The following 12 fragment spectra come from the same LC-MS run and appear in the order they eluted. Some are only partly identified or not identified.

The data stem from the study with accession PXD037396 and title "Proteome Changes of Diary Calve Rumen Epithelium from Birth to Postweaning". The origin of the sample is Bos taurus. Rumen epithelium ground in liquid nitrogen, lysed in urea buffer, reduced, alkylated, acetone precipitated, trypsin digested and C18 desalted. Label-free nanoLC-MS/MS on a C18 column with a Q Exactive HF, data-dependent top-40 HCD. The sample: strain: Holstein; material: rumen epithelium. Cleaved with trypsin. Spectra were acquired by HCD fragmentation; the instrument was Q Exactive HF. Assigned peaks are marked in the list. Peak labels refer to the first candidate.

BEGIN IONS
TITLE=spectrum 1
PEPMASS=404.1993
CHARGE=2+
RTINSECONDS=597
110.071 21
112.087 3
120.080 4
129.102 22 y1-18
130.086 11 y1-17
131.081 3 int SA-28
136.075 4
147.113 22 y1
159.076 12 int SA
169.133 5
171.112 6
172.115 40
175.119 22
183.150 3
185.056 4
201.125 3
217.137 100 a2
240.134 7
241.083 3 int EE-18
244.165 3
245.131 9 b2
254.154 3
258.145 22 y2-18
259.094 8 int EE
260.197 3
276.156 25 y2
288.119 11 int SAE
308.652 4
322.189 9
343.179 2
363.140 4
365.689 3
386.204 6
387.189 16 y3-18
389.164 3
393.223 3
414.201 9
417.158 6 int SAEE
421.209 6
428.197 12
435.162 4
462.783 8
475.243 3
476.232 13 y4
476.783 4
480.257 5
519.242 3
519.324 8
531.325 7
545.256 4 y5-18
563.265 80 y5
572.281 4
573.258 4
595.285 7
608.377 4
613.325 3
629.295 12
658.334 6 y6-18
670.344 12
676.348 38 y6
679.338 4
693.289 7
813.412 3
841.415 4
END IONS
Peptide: MLSAEEK
Confidence: fairly confident
Share of listed intensity explained: 58% | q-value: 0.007

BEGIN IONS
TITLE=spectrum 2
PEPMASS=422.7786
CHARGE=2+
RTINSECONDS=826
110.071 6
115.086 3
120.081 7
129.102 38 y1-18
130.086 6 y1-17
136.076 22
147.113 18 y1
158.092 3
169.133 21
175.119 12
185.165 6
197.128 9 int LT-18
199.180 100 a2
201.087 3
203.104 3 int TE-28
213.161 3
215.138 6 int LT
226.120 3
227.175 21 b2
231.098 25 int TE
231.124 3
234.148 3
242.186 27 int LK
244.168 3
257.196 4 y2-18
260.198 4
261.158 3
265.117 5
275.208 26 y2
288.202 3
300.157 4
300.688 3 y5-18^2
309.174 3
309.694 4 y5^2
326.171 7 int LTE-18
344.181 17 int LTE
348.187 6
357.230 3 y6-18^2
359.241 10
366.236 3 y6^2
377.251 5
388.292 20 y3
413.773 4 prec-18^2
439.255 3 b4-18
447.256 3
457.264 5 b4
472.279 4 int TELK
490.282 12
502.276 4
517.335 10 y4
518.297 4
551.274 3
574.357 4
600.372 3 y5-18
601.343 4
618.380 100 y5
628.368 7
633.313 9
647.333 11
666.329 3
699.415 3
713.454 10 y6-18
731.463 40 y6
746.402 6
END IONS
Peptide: LLTELKK
Confidence: fairly confident
Share of listed intensity explained: 71%

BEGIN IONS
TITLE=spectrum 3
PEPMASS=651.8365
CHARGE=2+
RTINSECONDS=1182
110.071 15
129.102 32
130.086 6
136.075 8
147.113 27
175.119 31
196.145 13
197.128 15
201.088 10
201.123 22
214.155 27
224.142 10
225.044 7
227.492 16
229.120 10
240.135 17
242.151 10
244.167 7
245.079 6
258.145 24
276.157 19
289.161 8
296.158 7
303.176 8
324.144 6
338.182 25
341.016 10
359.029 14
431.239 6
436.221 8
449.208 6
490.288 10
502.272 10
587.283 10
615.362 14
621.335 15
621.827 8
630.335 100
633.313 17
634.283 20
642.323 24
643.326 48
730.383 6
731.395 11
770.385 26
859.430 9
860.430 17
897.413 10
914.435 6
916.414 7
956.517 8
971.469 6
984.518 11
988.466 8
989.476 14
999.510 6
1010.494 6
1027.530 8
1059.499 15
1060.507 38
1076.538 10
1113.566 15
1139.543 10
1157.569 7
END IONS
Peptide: unassigned
Part of the spectrum fits: QLAEEDLAQQR, 2+, precursor 650.83. Ions: y1 175.119, b2 242.151, y2 303.176, y3 431.239, y4 502.272, y6 730.383, y7 859.430, y8 988.466

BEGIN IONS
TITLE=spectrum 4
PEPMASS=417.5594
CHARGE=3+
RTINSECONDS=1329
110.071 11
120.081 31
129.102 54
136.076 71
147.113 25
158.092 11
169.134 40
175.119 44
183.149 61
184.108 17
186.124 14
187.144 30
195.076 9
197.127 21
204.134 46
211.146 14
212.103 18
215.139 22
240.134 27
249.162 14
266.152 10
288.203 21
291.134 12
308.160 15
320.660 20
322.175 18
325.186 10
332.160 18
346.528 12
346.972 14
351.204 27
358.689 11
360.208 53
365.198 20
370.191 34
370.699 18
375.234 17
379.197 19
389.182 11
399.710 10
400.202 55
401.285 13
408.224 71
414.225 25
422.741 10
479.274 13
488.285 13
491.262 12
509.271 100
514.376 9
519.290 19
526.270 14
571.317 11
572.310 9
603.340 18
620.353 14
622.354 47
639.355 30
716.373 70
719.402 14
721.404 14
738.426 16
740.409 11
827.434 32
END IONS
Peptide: unknown

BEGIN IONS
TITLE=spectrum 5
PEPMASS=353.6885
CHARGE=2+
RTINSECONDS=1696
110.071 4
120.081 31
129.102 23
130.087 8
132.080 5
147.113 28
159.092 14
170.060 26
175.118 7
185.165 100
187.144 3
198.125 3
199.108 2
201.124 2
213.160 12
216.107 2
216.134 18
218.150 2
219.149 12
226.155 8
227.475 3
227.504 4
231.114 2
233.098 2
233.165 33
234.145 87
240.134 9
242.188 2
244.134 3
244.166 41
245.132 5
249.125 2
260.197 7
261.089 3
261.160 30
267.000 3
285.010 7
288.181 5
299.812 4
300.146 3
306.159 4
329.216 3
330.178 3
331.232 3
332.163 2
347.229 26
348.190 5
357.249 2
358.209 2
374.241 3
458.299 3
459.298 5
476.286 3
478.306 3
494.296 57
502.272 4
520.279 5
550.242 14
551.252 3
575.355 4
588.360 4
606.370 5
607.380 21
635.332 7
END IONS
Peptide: unassigned

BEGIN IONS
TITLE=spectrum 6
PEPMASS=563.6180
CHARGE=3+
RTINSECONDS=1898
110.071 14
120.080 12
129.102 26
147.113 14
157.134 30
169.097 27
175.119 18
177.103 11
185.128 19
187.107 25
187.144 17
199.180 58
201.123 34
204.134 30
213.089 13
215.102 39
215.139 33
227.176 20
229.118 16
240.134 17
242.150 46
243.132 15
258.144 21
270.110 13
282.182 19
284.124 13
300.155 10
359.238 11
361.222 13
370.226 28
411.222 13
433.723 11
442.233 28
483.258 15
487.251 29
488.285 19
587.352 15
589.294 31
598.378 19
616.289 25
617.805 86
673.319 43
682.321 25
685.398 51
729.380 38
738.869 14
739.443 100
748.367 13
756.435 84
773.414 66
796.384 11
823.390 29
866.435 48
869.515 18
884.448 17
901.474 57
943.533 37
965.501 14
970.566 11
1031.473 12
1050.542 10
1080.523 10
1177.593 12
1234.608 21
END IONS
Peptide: no peptide assigned
Part of the spectrum fits: VDIEGPDVHLEGPEGK, 3+, precursor 564.28. Ions: y1 147.113, y2 204.134, b2 215.102, y5 487.251, y6 616.289, y7 729.380, y8 866.435, y9 965.501, y12 1234.608

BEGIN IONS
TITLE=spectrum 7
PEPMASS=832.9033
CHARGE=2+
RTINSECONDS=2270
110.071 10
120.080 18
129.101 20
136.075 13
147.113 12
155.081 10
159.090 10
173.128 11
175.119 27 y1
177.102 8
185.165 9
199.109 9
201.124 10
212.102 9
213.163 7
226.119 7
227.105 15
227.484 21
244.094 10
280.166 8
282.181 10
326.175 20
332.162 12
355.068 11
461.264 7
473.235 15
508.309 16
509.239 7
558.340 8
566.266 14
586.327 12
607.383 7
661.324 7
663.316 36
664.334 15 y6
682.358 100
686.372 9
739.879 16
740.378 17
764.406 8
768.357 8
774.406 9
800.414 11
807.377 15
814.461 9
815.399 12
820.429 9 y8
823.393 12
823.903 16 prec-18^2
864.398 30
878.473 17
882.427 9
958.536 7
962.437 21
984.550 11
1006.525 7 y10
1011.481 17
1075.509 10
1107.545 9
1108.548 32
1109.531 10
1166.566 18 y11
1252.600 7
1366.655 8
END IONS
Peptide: QEQIC[Carbamidomethyl]SVGVSMGLTR
Confidence: tentative
Other contenders: ADDVRPEVTWSFSR - doubtful
More than one peptide fits the precursor and some of the fragments.

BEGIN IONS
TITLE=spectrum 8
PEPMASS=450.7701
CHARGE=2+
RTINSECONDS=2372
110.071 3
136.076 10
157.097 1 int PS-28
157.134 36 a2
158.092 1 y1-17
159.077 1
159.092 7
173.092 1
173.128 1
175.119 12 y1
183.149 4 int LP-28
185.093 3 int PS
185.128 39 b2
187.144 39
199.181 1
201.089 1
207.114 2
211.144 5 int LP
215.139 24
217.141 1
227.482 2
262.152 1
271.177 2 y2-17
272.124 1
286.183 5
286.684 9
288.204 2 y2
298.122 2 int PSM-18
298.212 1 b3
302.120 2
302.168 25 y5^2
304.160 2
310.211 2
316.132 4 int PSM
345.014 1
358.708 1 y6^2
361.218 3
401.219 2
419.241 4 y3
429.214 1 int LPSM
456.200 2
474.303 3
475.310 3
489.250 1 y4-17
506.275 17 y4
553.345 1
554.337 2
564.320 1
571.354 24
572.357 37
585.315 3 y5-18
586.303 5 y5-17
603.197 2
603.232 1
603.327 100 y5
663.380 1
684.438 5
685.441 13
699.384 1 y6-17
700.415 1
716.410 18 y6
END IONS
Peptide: ALLPSMIR
Confidence: fairly confident
Share of listed intensity explained: 57% | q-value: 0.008 | Protein: 17beta-estradiol 17-dehydrogenase (HSD17B13, Q29RS1)

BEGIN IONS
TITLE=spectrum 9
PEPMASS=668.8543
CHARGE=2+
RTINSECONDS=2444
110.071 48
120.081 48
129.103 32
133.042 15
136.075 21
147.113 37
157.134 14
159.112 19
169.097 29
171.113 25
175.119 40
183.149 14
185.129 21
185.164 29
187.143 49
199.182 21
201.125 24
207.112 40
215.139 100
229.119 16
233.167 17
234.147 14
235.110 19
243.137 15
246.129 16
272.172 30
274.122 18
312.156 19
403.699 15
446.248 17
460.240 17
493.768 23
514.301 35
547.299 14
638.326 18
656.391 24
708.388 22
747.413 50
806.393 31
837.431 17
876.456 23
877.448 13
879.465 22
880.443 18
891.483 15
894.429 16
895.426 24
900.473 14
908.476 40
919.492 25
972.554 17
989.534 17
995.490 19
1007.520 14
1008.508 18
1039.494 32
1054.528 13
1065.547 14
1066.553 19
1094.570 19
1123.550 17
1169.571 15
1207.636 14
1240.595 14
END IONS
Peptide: unknown

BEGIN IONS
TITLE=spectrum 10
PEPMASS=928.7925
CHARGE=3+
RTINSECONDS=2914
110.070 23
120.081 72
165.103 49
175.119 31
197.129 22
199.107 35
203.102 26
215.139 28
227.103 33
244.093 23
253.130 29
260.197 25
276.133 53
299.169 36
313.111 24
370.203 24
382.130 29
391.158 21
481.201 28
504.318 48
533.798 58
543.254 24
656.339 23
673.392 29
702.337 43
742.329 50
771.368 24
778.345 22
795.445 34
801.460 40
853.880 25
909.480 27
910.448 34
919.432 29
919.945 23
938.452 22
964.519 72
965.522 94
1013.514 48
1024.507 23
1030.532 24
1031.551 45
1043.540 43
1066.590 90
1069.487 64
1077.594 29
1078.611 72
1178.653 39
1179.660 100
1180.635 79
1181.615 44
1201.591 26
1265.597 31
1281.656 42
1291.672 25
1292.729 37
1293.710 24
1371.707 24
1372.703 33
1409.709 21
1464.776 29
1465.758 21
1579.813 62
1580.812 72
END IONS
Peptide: no peptide assigned

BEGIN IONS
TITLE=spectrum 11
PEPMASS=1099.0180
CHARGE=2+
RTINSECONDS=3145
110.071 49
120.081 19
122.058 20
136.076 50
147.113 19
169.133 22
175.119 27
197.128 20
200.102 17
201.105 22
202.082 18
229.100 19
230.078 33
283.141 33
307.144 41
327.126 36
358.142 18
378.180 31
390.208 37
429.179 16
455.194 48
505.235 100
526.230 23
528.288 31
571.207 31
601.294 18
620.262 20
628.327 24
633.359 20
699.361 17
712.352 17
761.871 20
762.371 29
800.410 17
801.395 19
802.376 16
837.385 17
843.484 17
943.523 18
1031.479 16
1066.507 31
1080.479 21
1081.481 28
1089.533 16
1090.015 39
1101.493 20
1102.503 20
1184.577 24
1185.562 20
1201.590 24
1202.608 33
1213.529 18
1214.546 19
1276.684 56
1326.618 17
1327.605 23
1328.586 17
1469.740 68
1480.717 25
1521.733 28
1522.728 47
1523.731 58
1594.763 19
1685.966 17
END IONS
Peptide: no confident match

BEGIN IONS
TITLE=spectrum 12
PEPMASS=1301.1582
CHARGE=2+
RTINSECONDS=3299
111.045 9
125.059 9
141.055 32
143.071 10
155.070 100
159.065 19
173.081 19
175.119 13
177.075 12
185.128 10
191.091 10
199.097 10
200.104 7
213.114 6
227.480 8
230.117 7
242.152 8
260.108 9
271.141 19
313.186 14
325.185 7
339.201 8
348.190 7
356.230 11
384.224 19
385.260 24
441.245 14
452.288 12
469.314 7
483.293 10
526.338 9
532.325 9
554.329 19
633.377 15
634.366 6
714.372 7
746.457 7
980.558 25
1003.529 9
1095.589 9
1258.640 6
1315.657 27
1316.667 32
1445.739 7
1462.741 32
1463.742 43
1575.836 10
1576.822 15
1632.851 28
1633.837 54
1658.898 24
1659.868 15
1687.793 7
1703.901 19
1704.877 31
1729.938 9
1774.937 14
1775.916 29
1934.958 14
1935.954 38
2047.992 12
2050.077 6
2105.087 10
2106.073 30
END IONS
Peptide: none found